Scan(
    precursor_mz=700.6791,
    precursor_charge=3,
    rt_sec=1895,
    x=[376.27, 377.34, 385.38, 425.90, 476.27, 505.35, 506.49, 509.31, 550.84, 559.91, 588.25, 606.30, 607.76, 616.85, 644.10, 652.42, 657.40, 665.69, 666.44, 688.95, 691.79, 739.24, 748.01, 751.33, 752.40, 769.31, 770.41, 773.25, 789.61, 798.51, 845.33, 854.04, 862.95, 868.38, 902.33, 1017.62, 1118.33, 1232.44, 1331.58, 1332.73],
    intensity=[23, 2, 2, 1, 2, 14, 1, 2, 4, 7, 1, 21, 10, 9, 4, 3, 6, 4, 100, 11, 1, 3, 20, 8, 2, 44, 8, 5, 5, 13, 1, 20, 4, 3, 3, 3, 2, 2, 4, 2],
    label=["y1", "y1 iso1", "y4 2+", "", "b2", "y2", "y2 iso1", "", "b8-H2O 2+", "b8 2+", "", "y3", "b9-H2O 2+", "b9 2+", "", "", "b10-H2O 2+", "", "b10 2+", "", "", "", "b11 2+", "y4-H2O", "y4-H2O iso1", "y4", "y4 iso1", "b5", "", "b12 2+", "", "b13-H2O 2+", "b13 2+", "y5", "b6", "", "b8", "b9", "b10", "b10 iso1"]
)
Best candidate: (+229.16)-MDPAEEDTNVYTEK(+229.16) 0.99
Elemental formula: C84[13C]8H144N18[15N]2O33S; Backbone bonds with an ion: 9 of 13; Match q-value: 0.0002; Neutral mass: 2099.015 Da; Order taken from the database: M1-D2, P3-E5, D7-T8

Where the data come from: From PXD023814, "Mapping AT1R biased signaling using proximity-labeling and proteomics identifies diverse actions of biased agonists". Source species: Homo sapiens. Sample details: material: cells (streptavidin-enriched proximity-labeled proteins); genotype: doxycycline-inducible AT1R-APEX overexpression; extract: biotin-streptavidin enrichment; method: TMT multiplexed labeling, Orbitrap. The enzyme used for digestion was trypsin. The method of fragmentation was CID. Fragment tolerance: 0.5 m/z.